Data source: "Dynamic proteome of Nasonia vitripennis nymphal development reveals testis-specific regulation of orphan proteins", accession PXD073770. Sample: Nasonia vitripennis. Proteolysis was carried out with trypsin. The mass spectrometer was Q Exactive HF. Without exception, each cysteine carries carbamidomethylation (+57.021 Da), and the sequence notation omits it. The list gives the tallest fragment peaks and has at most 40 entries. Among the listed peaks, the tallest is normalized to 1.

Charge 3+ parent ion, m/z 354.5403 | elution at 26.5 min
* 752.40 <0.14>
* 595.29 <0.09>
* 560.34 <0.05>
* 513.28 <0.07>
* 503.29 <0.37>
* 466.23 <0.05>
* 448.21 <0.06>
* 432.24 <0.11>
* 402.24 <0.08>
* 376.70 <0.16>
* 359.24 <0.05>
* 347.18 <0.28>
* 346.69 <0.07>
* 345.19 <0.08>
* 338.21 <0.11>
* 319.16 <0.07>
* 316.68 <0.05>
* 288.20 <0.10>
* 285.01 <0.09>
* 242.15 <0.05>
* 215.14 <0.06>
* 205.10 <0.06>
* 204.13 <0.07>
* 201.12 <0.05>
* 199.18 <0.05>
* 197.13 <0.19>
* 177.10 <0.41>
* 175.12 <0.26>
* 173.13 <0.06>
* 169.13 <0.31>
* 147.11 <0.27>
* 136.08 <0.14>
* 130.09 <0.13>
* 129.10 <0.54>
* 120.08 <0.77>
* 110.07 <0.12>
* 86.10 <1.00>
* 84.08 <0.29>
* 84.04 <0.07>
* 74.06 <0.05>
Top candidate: IPVPNSHIGK, probable, 90%
Modifications: none | Chemical formula: C48H80N14O13 | Precursor error: -3.6 ppm | Intensity explained: 44% | Bonds covered: 3 of 9 | Measured neutral mass: 1060.599 Da | Residues whose order the peaks leave open: I1-V3, P4-I8
Identified fragments: 74.06 -> y1++, 84.08 -> immonium K-NH3, 86.10 -> immonium L/I, 110.07 -> immonium H, 129.10 -> y1-H2O, 130.09 -> y1-NH3, 147.11 -> y1, 204.13 -> y2, 376.70 -> y7++, 503.29 -> b5-H2O, 752.40 -> y7